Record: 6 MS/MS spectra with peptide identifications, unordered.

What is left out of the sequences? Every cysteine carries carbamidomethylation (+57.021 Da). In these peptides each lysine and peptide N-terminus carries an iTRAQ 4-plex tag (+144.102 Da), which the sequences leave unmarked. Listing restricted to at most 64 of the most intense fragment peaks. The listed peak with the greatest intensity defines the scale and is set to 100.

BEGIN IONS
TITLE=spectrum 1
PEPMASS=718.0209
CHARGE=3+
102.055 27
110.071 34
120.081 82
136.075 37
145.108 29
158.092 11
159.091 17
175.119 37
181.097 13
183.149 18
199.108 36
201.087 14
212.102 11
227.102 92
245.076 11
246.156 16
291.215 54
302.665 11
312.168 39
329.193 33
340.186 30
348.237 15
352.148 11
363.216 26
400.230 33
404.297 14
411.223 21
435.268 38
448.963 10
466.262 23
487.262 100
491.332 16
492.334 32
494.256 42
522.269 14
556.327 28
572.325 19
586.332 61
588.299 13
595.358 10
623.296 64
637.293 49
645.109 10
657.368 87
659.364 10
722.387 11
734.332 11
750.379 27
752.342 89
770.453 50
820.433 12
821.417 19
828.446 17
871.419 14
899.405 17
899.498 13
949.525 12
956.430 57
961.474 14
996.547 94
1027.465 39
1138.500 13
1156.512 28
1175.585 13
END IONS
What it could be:
1. AFMEEFGAEPELAVSAPGR | very high
Protein match: Galactokinase (Galk1, Q9R0N0)
Neutral mass: 2151.041 Da
Annotation:
imm E: 102.06
imm F: 120.08
whole tag: 145.11
y1-NH3: 158.09
y1: 175.12
internal EP-CO: 199.11
internal AE: 201.09
internal EP: 227.10
y3-NH3: 312.17
y3: 329.19
internal PEL: 340.19
b2: 363.22
y4: 400.23
internal PELA: 411.22
a3: 466.26
y5: 487.26
b3: 494.26
y6: 586.33
b4: 623.30
y7: 657.37
b5-H2O: 734.33
b5: 752.34
y8: 770.45
a6: 871.42
b6: 899.41
y9: 899.50
b7: 956.43
y10: 996.55
b8: 1027.47
b9-H2O: 1138.50
b9: 1156.51

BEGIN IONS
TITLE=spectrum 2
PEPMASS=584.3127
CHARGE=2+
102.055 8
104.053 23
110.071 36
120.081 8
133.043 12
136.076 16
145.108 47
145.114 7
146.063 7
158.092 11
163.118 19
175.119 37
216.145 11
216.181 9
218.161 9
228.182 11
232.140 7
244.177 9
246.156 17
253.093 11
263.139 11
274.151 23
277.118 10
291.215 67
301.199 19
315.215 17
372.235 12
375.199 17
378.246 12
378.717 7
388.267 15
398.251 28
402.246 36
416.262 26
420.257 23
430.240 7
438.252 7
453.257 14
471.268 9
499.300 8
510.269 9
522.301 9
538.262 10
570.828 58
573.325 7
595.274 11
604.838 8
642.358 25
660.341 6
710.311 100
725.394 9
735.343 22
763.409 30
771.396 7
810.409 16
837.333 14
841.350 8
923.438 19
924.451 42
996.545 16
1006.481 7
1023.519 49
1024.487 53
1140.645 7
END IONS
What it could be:
1. VNSQSYLGR | high
Protein match: IQ domain-containing protein N (Iqcn, A0A1D5RMD1)
Neutral mass: 1166.611 Da
Annotation:
imm Y: 136.08
whole tag: 145.11
y1-NH3: 158.09
y1: 175.12
a1: 216.18
y2: 232.14
b1: 244.18
b5: 660.34
y7: 810.41
y8: 924.45

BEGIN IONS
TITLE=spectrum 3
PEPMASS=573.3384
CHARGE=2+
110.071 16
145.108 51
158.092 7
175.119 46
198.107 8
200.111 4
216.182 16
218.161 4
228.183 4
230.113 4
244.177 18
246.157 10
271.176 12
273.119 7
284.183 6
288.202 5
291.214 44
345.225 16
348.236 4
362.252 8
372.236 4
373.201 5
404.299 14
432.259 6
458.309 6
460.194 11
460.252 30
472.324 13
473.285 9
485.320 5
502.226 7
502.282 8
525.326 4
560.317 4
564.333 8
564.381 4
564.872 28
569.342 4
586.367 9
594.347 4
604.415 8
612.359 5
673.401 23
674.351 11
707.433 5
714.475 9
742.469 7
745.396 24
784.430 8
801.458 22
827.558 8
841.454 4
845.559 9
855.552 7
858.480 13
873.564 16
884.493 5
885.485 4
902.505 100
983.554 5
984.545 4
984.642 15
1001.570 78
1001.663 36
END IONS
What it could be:
1. VTQSNAILR | very high
Neutral mass: 1144.662 Da
Annotation:
whole tag: 145.11
y1-NH3: 158.09
y1: 175.12
a1: 216.18
internal TQ: 230.11
b1: 244.18
y2-NH3: 271.18
internal SNA: 273.12
y2: 288.20
b2: 345.23
y4: 472.32
b3: 473.29
b4: 560.32
precursor-H2O++: 564.33
y5-NH3: 569.34
y5: 586.37
y6: 673.40
b6: 745.40
y7-NH3: 784.43
y7: 801.46
b7-NH3: 841.45
b7: 858.48
y8-H2O: 884.49
y8-NH3: 885.49
y8: 902.51

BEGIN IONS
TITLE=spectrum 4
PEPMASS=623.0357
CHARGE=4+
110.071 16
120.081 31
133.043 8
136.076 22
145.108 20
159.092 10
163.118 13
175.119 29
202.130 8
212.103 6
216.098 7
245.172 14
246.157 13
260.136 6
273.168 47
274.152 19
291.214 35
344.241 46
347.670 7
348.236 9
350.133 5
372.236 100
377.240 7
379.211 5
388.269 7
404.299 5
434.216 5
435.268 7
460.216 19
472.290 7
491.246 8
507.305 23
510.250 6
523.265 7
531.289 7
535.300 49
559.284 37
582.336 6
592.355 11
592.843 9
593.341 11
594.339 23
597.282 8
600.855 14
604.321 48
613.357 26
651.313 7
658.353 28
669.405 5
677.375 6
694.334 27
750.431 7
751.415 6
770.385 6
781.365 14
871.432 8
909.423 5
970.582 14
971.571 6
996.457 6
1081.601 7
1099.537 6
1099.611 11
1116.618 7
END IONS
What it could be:
1. DAEVVLCGGTESMSQSPYCVR | very high
Protein match: 3-ketoacyl-CoA thiolase, mitochondrial (Acaa2, Q8BWT1)
Neutral mass: 2488.114 Da
Annotation:
imm C(cam): 133.04
imm Y: 136.08
whole tag: 145.11
y1: 175.12
internal GGT: 216.10
b1: 260.14
y5++: 347.67
y3: 434.22
b3: 460.22
a4: 531.29
b4: 559.28
y4: 597.28
b5: 658.35
y5: 694.33
y6: 781.37
y7: 909.42
y8: 996.46

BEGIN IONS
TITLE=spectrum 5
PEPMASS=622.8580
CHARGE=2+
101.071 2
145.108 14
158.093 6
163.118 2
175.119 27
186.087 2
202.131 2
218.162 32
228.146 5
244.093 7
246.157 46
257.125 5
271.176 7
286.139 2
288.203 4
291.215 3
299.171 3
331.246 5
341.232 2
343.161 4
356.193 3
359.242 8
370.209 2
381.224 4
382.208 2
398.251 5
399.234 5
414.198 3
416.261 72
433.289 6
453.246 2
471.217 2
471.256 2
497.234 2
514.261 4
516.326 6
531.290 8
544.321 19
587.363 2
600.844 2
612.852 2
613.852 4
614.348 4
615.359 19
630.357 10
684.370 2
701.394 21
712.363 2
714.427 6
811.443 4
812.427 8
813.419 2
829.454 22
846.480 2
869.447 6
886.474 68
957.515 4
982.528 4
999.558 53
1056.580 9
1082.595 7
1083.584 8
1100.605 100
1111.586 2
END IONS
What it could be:
1. TIGQAVDQIR | very high
Protein match: Tektin-4 (Tekt4, Q149S1)
Neutral mass: 1243.701 Da
Annotation:
imm Q: 101.07
whole tag: 145.11
y1-NH3: 158.09
y1: 175.12
internal GQ: 186.09
a1: 218.16
internal DQ: 244.09
b1: 246.16
internal GQA: 257.13
y2-NH3: 271.18
internal AVD: 286.14
y2: 288.20
internal IGQ: 299.17
a2: 331.25
b2-H2O: 341.23
internal VDQ: 343.16
internal GQAV: 356.19
b2: 359.24
internal IGQA: 370.21
b3-H2O: 398.25
y3-NH3: 399.23
internal QAVD: 414.20
b3: 416.26
y4-NH3: 514.26
a4: 516.33
y4: 531.29
b4: 544.32
a5: 587.36
precursor-H2O++: 613.85
precursor-NH3++: 614.35
b5: 615.36
y5: 630.36
y6-NH3: 684.37
y6: 701.39
b6: 714.43
b7-H2O: 811.44
b7-NH3: 812.43
b7: 829.45
y8-NH3: 869.45
y8: 886.47
b8: 957.52
y9-NH3: 982.53
y9: 999.56

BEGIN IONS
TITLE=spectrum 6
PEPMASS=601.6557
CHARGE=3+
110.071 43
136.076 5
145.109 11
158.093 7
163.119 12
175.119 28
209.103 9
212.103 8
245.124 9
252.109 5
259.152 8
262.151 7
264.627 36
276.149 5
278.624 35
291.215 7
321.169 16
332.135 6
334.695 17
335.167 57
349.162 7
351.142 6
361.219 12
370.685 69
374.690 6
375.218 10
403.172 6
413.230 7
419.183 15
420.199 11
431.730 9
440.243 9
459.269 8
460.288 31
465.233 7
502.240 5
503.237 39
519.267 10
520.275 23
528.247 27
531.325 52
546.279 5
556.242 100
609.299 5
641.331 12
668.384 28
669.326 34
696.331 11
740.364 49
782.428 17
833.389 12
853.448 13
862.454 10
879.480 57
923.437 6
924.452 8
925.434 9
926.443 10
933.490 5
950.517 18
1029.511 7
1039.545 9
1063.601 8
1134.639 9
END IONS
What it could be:
1. NCHLAIAPNHAVVSR | very high
Protein match: Lactotransferrin (Ltf, P08071)
Neutral mass: 1801.945 Da
Annotation:
imm H: 110.07
whole tag: 145.11
y1-NH3: 158.09
y1: 175.12
internal HA: 209.10
internal PN: 212.10
y2-NH3: 245.12
internal NH: 252.11
b1: 259.15
y2: 262.15
b3++: 278.62
y6++: 334.70
b4++: 335.17
internal PNH: 349.16
y3: 361.22
b5++: 370.69
b2: 419.18
internal APNH: 420.20
y8-NH3++: 431.73
y8++: 440.24
y4: 460.29
internal PNHAV: 519.27
a3: 528.25
y5: 531.33
b3: 556.24
a4: 641.33
y6: 668.38
b4: 669.33
b5: 740.36
y7: 782.43
b6: 853.45
y8-NH3: 862.45
y8: 879.48
y9-NH3: 933.49
y9: 950.52
y10: 1063.60
y11: 1134.64

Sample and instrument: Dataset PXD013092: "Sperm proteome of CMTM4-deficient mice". Taxonomy: Mus musculus. Recorded for this sample: material: sperm; itraq mix: Cmtm4 knockout and wild type. Digestion of the proteins employed trypsin. Tandem mass spectra were obtained on Q Exactive.